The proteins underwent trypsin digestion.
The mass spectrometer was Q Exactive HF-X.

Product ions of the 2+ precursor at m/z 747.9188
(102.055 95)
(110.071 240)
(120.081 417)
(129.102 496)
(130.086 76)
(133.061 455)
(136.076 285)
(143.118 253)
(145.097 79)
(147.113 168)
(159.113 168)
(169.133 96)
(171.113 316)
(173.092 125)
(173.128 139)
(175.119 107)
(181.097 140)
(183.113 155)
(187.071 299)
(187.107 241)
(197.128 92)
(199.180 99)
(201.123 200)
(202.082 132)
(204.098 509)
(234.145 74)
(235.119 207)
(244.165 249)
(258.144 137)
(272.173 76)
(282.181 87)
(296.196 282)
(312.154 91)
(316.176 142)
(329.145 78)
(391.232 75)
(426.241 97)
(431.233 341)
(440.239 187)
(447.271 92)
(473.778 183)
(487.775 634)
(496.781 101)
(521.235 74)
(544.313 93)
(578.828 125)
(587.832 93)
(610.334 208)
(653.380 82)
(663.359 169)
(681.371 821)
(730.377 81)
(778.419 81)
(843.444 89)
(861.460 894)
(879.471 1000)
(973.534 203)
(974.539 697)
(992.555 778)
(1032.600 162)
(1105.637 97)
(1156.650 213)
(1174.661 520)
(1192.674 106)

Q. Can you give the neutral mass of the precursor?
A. 1493.823 Da, which is the difference m/z − 1.00728 multiplied by 2.

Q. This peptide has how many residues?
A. Peptide length = 14 residues.

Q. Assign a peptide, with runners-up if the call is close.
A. HPVLYAPTILSVAN, 0.99

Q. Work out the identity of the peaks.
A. 879.47 -> b8, 861.46 -> b8-18, 681.37 -> b6, 992.56 -> b9, 974.54 -> b9-18, 487.78 -> b9-18^2, 1174.66 -> b11-18, 204.10 -> y2, 133.06 -> y1, 431.23 -> b8-18^2, 171.11 -> VA internal, 187.07 -> y2-17, 136.08 -> immonium Y, 143.12 -> VA-28 internal, 187.11 -> SV internal, 110.07 -> immonium H, 610.33 -> b5, 235.12 -> b2, 201.12 -> LS internal, 440.24 -> b8^2, 663.36 -> b6-18, 159.11 -> SV-28 internal, 183.11 -> LS-18 internal, 316.18 -> b3-18, 173.13 -> LS-28 internal, 258.14 -> SVA internal, 1192.67 -> b11, 496.78 -> b9^2, 1105.64 -> b10, 169.13 -> PV-28 internal, 544.31 -> b10-18^2, 587.83 -> b11-18^2, 447.27 -> b4, 197.13 -> PV internal, 653.38 -> a6, 778.42 -> b7